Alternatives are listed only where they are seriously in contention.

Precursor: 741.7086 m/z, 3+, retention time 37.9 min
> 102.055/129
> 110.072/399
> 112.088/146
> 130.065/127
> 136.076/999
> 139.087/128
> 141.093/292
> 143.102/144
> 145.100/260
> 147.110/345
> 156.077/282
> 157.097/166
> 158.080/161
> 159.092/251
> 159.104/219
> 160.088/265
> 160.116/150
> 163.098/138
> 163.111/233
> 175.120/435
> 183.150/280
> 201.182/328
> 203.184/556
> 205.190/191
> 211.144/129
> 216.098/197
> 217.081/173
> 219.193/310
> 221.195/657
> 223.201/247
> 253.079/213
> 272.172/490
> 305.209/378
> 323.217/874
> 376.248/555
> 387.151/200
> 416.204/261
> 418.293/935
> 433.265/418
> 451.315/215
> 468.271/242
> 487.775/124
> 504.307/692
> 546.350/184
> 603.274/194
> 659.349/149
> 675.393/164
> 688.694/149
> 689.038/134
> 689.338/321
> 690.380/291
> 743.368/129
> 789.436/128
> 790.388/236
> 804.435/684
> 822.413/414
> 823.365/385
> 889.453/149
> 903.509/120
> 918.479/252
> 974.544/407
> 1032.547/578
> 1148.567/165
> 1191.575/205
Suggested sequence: (itraq8)-AQWNTDGNPLYRPATNT - 90%
Modifications: an iTRAQ 8-plex tag on the N-terminus; Chemical formula: C90[13C]7H147N28[15N]O31; Calculated mass: 2222.1023 Da; Share of listed intensity explained: 30%; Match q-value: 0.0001; Precursor neutral mass: 2222.104 Da; Peptide ends: one end was not made by the enzyme
Fragment annotation:
> 102.055/129 <y1-18>
> 110.072/399 <?>
> 112.088/146 <imm(R-17)>
> 130.065/127 <?>
> 136.076/999 <imm(Y)>
> 139.087/128 <?>
> 141.093/292 <?>
> 143.102/144 <?>
> 145.100/260 <?>
> 147.110/345 <?>
> 156.077/282 <?>
> 157.097/166 <?>
> 158.080/161 <?>
> 159.092/251 <imm(W)>
> 159.104/219 <?>
> 160.088/265 <?>
> 160.116/150 <?>
> 163.098/138 <?>
> 163.111/233 <?>
> 175.120/435 <?>
> 183.150/280 <?>
> 201.182/328 <?>
> 203.184/556 <?>
> 205.190/191 <?>
> 211.144/129 <?>
> 216.098/197 <y2-18>
> 217.081/173 <y2-17>
> 219.193/310 <?>
> 221.195/657 <?>
> 223.201/247 <?>
> 253.079/213 <?>
> 272.172/490 <?>
> 305.209/378 <?>
> 323.217/874 <?>
> 376.248/555 <b1>
> 387.151/200 <?>
> 416.204/261 <?>
> 418.293/935 <?>
> 433.265/418 <?>
> 451.315/215 <?>
> 468.271/242 <?>
> 487.775/124 <?>
> 504.307/692 <b2>
> 546.350/184 <?>
> 603.274/194 <?>
> 659.349/149 <y6>
> 675.393/164 <?>
> 688.694/149 <?>
> 689.038/134 <?>
> 689.338/321 <?>
> 690.380/291 <b3>
> 743.368/129 <?>
> 789.436/128 <?>
> 790.388/236 <?>
> 804.435/684 <b4>
> 822.413/414 <y7>
> 823.365/385 <?>
> 889.453/149 <?>
> 903.509/120 <?>
> 918.479/252 <y8-17>
> 974.544/407 <?>
> 1032.547/578 <y9>
> 1148.567/165 <?>
> 1191.575/205 <b8>

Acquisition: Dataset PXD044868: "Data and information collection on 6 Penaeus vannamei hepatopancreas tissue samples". Species sampled: Penaeus vannamei. Sample details: material: hepatopancreas; treatment: white spot syndrome virus infection; time: 12 h post infection. Digestion of the proteins employed trypsin. Instrument: Q Exactive HF.